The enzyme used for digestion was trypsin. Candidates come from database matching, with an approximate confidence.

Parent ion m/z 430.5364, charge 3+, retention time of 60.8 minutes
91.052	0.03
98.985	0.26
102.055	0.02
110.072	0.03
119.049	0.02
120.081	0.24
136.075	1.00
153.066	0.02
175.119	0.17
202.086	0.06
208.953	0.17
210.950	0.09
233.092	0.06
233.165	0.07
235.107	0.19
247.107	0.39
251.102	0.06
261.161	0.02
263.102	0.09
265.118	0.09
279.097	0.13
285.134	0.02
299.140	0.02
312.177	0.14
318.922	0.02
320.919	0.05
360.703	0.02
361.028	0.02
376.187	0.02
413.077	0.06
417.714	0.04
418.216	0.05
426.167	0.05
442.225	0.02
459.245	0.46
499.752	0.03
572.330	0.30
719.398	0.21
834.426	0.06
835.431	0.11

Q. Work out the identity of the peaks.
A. 175.119: y1, 312.177: y2, 459.245: y3, 572.330: y4, 719.398: y5, 834.426: y6, 417.714: y6++, 102.055: a1, 265.118: a2, 233.165: internal FL-CO, 235.107: internal DF-CO, 251.102: internal YD-CO, 261.161: internal FL, 263.102: internal DF, 279.097: internal YD, 285.134: internal FH, 376.187: internal DFL, 426.167: internal YDF, 110.072: immonium H, 120.081: immonium F, 136.075: immonium Y

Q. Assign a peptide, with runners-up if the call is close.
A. EYYDFLFHR (confidence 99%)

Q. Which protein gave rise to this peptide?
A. ubiquitinyl hydrolase 1 (SMACR_02643, A0A8S9A397), residues 846 to 854.

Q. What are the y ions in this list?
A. y1, y2, y3, y4, y5 and y6.

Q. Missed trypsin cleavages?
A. Missed cleavages: none.

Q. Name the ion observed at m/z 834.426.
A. It is y6 at m/z 834.426: the last 6 residues (DFLFHR), charge 1+.